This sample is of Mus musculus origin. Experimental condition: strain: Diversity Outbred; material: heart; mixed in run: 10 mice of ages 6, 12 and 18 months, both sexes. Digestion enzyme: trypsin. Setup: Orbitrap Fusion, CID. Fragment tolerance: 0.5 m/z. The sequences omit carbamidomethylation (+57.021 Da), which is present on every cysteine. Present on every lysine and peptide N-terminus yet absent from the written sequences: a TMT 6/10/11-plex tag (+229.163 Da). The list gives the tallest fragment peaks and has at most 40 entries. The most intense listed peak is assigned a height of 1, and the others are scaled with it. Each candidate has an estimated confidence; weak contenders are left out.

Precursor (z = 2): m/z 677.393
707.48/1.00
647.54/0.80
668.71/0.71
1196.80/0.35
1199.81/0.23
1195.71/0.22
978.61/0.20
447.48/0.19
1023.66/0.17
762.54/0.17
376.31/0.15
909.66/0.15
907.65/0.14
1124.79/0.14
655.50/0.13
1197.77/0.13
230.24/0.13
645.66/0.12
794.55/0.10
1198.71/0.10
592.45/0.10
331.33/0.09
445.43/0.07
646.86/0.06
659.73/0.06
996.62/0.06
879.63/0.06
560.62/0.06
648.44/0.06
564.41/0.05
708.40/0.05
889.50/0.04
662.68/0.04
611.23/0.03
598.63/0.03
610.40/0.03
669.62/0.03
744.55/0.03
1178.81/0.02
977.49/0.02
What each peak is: 376.31 (y1+) | 447.48 (y2+) | 560.62 (y3+) | 647.54 (y4+) | 762.54 (y5+) | 909.66 (y6+) | 1023.66 (y7+) | 331.33 (b1+) | 445.43 (b2+) | 592.45 (b3+) | 707.48 (b4+) | 794.55 (b5+) | 907.65 (b6+) | 978.61 (b7+) | 744.55 (y5-H2O+) | 889.50 (b6-H2O+) | 564.41 (a3+) | 879.63 (a6+) | 668.71 (prec-H2O++) | 648.44 (y4+ isotope) | 708.40 (b4+ isotope)
Call: TNFN[Deamidated]SLAK
Estimated probability: 0.99
Monoisotopic mass: 1352.7706 Da
Cleavages seen: 7 of 7
From protein: sn-1-specific diacylglycerol lipase ABHD11 (Abhd11, Q8K4F5)
Measured neutral mass: 1352.771 Da